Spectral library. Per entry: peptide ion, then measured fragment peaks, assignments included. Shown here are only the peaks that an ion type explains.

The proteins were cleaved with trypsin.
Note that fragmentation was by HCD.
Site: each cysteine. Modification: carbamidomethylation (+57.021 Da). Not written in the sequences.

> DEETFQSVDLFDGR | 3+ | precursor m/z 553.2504
[120.081,974] [imm. F] [158.093,109] [y1-17] [159.113,162] [internal SV-28] [175.119,250] [y1] [187.108,98] [internal SV] [198.088,106] [internal QS-18]
[201.124,380] [internal DL-28] [216.098,63] [internal QS] [217.082,474] [a2] [221.129,273] [internal TF-28] [229.118,261] [internal DL] [232.141,873] [y2]
[233.165,84] [internal LF-28] [245.077,326] [b2] [249.124,128] [internal TF] [261.159,91] [internal LF] [276.134,106] [internal FQ] [347.168,254] [y3]
[374.119,160] [b3] [457.156,221] [b4-18] [475.167,237] [b4] [494.236,579] [y4] [604.224,134] [b5-18] [607.321,532] [y5]
[722.347,999] [y6] [821.417,112] [y7] [908.453,229] [y8]
P(correct): 0.99

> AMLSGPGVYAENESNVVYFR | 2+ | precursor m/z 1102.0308
[155.082,136] [internal GP] [175.090,115] [a2] [175.119,131] [y1] [201.126,37] [internal LS] [203.086,149] [b2] [212.103,46] [internal GPG]
[235.107,42] [internal YA] [254.150,151] [internal PGV] [299.134,61] [internal SGPG] [315.128,42] [internal AEN] [316.167,72] [b3] [322.187,157] [y2]
[442.214,44] [b5-18] [485.253,303] [y3] [584.321,216] [y4] [614.299,55] [b7] [617.297,56] [internal PGVYAE] [695.360,58] [b8-18]
[713.367,55] [b8] [872.422,99] [y15^2] [872.930,149] [y15^2 13C] [884.462,232] [y7] [900.930,60] [y16^2] [1013.507,78] [y8]
[1093.020,72] [prec-18^2] [1127.551,295] [y9] [1256.588,286] [y10] [1327.636,471] [y11] [1490.692,999] [y12] [1743.849,227] [y15]
[1887.892,70] [y17]
P(correct): 0.99